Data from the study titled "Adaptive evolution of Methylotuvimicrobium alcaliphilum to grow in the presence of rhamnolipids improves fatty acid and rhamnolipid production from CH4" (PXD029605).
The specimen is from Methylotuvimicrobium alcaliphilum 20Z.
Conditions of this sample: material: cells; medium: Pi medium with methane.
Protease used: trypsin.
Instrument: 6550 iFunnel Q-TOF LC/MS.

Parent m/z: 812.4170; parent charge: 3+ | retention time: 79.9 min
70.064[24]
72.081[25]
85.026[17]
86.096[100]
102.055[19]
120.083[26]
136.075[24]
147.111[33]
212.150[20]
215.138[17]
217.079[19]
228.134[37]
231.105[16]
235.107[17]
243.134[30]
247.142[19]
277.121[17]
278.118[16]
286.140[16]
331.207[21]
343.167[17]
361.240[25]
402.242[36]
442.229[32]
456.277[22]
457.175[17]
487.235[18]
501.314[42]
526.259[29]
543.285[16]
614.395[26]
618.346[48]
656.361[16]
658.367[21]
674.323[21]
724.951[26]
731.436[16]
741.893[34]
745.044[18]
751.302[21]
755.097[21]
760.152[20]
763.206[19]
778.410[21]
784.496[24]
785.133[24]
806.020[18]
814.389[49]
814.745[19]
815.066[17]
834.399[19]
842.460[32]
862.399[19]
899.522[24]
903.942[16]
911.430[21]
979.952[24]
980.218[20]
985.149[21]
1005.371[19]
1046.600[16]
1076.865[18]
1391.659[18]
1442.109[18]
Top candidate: VSFEGDKAPESEIFDAVLVAVGR
Assignment confidence: 90%
Formula: C109H171N27O36
Error: -3.6 ppm
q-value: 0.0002
Observed mass: 2434.229 Da
Marked peaks:
mz,ion
70.064,imm(P)
72.081,imm(V)
86.096,imm(L/I)
102.055,imm(E)
120.083,imm(F)
228.134,internal AVG
286.140,internal DAV
331.207,y3
402.242,y4
501.314,y5
614.395,y6
784.496,y8
834.399,b8
899.522,y9
911.430,b17(2+)
1046.600,y10